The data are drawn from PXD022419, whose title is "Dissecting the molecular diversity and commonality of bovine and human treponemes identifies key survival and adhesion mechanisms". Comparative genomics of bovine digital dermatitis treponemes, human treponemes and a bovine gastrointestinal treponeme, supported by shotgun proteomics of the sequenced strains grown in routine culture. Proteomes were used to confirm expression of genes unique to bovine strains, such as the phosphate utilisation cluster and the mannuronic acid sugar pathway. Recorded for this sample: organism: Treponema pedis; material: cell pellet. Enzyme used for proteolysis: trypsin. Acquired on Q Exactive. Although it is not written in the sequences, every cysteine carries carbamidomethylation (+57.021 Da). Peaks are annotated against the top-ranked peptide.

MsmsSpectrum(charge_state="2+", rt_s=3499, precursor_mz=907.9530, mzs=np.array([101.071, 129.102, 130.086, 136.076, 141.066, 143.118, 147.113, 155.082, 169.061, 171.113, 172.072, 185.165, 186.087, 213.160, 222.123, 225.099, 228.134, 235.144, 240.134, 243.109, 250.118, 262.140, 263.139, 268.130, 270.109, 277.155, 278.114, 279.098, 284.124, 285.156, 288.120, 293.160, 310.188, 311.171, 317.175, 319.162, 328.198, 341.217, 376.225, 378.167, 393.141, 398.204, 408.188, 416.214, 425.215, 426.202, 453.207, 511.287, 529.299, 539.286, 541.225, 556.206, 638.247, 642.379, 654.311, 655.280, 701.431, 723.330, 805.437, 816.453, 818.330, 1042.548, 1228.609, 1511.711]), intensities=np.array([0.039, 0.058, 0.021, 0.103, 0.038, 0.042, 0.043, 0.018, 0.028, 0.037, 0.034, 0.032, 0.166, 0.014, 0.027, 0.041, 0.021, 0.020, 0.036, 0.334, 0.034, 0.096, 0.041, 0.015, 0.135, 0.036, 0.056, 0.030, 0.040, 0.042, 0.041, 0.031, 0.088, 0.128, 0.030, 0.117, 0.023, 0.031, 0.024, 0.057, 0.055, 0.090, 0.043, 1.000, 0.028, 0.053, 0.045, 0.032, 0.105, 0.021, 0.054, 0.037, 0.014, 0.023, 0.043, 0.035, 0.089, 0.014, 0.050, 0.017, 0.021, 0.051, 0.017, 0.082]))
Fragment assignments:
  147.113 y1+ +K
  262.140 y2+ +D
  319.162 y3+ +G
  416.214 y4+ +P
  529.299 y5+ +I
  642.379 y6+ +L
  186.087 b2+ +AN
  243.109 b3+ +G
  129.102 y1-H2O+
  130.086 y1-NH3+
  398.204 y4-H2O+
  511.287 y5-H2O+
  169.061 b2-NH3+
  225.099 b3-H2O+
  453.207 b5-NH3+
  143.118 internal-GI-CO
  155.082 internal-PG
  171.113 internal-GI
  172.072 internal-NG
  228.134 internal-IN
  235.144 internal-YV-CO
  250.118 internal-NY-CO
  263.139 internal-YV
  270.109 internal-PGD
  277.155 internal-YL
  278.114 internal-NY
  279.098 internal-YD
  285.156 internal-NGI
  376.225 internal-VYL
  378.167 internal-DYV
  393.141 internal-NYD
  426.202 internal-YVY
  539.286 internal-YVYL
  556.206 internal-NYDY
  136.076 imm(Y)
Proposed peptide: ANGINYDYVYLIPGDK, confident
Monoisotopic mass: 1813.8887 Da
Precursor mass error: +1.5 ppm
Explained intensity: 73%
Backbone bonds with an ion: 8 of 15
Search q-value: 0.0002
Source protein: Coenzyme A disulfide reductase (TPE_2679, S6A585)
Protein positions: 349-364
Observed mass: 1813.891 Da